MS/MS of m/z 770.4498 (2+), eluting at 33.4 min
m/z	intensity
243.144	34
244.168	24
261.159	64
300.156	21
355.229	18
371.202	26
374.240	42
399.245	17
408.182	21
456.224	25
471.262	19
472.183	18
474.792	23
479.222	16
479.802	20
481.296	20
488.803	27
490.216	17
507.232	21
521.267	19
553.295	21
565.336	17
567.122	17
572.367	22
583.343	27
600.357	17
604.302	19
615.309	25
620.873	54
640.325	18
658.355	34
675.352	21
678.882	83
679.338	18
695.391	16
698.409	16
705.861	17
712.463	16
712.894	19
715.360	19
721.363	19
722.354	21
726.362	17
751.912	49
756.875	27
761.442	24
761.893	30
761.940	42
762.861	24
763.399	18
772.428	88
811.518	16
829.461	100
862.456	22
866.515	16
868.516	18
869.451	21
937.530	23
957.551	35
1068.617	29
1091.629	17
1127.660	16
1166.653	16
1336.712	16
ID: AIDLGLKPC(cam)VVINK
Probability: 0.99
Monoisotopic mass: 1538.8854 Da | Precursor mass error: -0.3 ppm | Share of listed intensity explained: 32% | Bond coverage: 7 of 13 | Residues whose order the peaks leave open: A1-D3, G5-L6, P8-C9, N13-K14
Ion assignments: 243.14: y2-H2O | 261.16: y2 | 300.16: b3 | 374.24: y3 | 456.22: PC(cam)VV internal | 565.34: b6-H2O | 572.37: y5 | 583.34: b6 | 620.87: y11^2 | 761.44: prec-H2O^2 | 761.94: prec-NH3^2 | 829.46: y7 | 957.55: y8 | 1127.66: y10 | 1166.65: b11

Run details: The origin of the sample is Flavobacterium sp. F52. Experimental condition: material: whole cells; medium: minimal A medium with glucose. Proteins were digested with trypsin. Acquired on Orbitrap Fusion.